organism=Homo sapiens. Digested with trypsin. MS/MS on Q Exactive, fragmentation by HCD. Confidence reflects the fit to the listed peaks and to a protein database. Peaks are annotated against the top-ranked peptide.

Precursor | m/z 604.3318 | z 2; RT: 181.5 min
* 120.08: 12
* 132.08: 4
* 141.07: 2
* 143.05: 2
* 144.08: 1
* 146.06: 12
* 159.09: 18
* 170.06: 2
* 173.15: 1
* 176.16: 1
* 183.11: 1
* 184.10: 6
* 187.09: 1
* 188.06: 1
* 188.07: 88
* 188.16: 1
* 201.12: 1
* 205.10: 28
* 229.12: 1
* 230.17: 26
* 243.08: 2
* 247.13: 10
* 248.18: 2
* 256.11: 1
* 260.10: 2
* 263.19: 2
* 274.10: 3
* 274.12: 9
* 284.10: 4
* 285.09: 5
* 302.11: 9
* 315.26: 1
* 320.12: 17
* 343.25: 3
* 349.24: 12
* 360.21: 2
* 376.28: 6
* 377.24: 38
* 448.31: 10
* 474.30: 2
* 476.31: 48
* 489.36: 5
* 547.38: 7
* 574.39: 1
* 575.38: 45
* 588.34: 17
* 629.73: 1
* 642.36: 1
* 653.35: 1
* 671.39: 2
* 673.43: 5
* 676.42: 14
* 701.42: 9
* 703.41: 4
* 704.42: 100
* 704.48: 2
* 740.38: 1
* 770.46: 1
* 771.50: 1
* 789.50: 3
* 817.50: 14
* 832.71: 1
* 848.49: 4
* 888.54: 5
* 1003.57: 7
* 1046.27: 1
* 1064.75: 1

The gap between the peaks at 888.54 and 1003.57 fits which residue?
Measured gap 115.03 versus residue mass 115.03: a match to aspartate (D).

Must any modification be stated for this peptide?
Yes: a TMT 6/10/11-plex tag on the N-terminus.

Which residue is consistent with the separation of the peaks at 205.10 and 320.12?
The peaks are 115.02 apart, matching aspartate (D) with residue mass 115.03.

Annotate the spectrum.
y1 +W at 205.10 | y2 +D at 320.12 | b1 +[+229.1629]-F at 377.24 | b2 +V at 476.31 | b3 +V at 575.38 | b4 +E at 704.42 | b5 +I at 817.50 | b6 +A at 888.54 | b7 +D at 1003.57 | y1-H2O at 187.09 | y2-H2O at 302.11 | a1 at 349.24 | a2 at 448.31 | a3 at 547.38 | a4 at 676.42 | a5 at 789.50 | int. VE-CO at 201.12 | int. VE at 229.12 | imm. F at 120.08 | imm. W at 159.09 | intact tag at 230.17

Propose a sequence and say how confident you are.
[+229.1629]-FVVEIADW
Confidence: 99%

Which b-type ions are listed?
b1, b2, b3, b4, b5, b6 and b7.

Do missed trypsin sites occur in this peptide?
No.

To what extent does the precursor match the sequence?
Compared with the calculated m/z (604.3317), the error amounts to +0.2 ppm.

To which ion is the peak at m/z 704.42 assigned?
The signal at m/z 704.42 corresponds to b4, namely the first 4 residues (FVVE), charge 1+.